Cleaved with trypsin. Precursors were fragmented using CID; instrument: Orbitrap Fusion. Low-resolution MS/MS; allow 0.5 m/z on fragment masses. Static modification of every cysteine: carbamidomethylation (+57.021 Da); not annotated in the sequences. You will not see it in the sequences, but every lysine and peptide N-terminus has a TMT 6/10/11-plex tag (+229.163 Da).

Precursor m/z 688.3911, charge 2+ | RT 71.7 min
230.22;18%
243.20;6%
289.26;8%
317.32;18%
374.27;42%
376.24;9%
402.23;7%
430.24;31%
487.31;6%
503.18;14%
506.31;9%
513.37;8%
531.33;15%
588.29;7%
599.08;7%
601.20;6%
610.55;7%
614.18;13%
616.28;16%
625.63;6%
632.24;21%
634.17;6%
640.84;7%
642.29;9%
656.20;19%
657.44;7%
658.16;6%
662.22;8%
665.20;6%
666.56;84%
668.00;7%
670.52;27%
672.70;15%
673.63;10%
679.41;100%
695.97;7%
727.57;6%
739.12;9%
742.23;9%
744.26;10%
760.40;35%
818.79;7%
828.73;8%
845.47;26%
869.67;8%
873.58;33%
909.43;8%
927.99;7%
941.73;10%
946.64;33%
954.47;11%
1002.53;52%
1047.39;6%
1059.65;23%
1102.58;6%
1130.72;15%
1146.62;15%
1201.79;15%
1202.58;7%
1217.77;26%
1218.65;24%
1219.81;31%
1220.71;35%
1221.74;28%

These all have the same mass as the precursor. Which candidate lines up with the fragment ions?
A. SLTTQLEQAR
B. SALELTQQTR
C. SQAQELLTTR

Option A, SLTTQLEQAR. Match counts for b and y ions: 16 for A, 3 for B and 3 for C.

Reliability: 0.99
Peak identities: 289.26 a_1 | 317.32 b_1 | 374.27 y_3 | 402.23 a_2 | 430.24 b_2 | 503.18 y_4 | 513.37 b_3-H2O | 531.33 b_3 | 616.28 y_5 | 632.24 b_4 | 679.41 precursor-H2O^2+ | 744.26 y_6 | 760.40 b_5 | 845.47 y_7 | 873.58 b_6 | 946.64 y_8 | 1002.53 b_7 | 1059.65 y_9 | 1102.58 a_8 | 1130.72 b_8 | 1201.79 b_9